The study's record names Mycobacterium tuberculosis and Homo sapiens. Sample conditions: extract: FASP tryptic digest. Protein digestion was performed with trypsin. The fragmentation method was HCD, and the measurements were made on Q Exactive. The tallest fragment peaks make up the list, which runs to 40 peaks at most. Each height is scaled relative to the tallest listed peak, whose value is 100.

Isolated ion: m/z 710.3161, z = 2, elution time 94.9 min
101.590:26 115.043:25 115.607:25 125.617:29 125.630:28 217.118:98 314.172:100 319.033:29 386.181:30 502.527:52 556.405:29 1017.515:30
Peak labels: y2 217.118, y3 314.172
Interpretation: GATGGLC[Carbamidomethyl]DLTC[Carbamidomethyl]PPT - 60%